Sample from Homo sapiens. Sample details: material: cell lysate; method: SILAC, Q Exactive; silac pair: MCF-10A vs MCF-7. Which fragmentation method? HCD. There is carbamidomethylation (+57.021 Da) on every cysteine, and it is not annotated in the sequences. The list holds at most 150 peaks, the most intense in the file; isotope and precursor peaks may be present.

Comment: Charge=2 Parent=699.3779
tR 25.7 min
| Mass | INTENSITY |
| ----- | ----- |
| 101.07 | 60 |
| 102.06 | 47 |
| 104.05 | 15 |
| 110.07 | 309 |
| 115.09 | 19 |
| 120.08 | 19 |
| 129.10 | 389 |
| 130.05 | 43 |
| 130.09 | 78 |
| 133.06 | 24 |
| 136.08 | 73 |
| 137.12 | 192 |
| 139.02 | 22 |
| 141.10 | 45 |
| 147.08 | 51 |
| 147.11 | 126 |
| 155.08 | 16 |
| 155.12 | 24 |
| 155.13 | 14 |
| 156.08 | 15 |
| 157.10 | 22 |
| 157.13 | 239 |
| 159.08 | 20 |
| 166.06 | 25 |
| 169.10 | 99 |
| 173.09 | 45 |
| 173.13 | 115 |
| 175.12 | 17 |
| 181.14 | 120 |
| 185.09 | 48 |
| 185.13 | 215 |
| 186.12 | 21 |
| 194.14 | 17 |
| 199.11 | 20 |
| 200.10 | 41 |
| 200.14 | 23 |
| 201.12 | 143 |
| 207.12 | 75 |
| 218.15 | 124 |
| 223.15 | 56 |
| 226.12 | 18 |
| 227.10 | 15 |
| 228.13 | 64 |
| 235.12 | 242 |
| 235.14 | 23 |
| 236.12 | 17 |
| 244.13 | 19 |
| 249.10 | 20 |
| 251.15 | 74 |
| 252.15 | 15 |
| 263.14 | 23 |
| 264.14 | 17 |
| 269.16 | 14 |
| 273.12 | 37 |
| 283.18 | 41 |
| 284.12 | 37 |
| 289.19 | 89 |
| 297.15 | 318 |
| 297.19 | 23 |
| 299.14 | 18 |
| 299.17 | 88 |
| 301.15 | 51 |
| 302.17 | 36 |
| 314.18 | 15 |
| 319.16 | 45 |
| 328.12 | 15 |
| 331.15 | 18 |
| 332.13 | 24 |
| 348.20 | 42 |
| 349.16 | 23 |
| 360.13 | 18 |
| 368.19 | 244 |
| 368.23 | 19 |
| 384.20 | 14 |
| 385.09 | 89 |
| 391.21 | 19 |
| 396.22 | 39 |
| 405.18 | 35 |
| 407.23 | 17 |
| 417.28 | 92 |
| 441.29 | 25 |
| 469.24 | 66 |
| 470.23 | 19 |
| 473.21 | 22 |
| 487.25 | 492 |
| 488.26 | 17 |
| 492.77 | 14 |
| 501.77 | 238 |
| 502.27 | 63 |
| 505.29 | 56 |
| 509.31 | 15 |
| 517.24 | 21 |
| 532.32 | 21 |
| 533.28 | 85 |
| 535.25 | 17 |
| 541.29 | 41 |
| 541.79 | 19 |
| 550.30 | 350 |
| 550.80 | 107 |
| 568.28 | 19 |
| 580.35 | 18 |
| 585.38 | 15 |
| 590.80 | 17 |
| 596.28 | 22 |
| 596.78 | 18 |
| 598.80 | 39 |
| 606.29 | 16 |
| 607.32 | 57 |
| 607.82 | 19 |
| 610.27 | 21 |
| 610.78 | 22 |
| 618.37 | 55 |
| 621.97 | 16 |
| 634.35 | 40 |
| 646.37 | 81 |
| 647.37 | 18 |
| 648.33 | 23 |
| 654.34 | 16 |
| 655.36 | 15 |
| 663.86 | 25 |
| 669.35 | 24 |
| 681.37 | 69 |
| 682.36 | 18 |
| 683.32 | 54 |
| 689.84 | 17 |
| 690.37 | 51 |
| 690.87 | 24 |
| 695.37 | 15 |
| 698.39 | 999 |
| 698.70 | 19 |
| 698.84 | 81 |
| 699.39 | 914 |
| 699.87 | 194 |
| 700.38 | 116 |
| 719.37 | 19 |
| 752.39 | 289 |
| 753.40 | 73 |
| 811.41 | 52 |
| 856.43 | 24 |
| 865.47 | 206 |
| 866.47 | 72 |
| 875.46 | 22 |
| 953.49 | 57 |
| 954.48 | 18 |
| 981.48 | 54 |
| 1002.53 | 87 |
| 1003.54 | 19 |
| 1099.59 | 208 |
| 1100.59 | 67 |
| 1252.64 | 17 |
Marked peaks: y1 (147.11) | y2 (218.15) | y3 (289.19) | y4 (417.28) | y6 (695.37) | y7 (752.39) | y8 (865.47) | y9 (1002.53) | y9 2+ (501.77) | y10 (1099.59) | y10 2+ (550.30) | y11 2+ (607.32) | y12 2+ (663.86) | b2 (185.13) | b3 (299.17) | b4 (396.22) | b5 (533.28) | b6 (646.37) | b9 (981.48) | b11 2+ (590.80) | y1-H2O (129.10) | y1-NH3 (130.09) | y2-H2O (200.14) | y2-NH3 (201.12) | y10-H2O 2+ (541.29) | y11-NH3 2+ (598.80) | a2 (157.13) | a4 (368.23) | a5 (505.29) | a6 (618.37) | prec-H2O 2+ (690.37) | PH-CO internal (207.12) | HI-CO internal (223.15) | LN internal (228.13) | PH internal (235.12) | DK internal (244.13) | HI internal (251.15) | PHI internal (348.20) | NPH internal (349.16) | PHIGYD internal (683.32) | immonium H (110.07) | immonium Y (136.08) | PH internal isotope (236.12) | HI internal isotope (252.15) | y9 2+ isotope (502.27) | y10-H2O 2+ isotope (541.79) | y10 2+ isotope (550.80) | y11 2+ isotope (607.82) | b6 isotope (647.37) | prec-H2O 2+ isotope (690.87) | y7 isotope (753.40) | y8 isotope (866.47) | y9 isotope (1003.54) | y10 isotope (1100.59)
Interpretation: ALNPHIGYDKAAK
Estimated probability: 0.99
PTMs: none
Chemical formula: C63H100N18O18
Calculated mass: 1396.7463 Da
Intensity explained: 46%
Precursor neutral mass: 1396.741 Da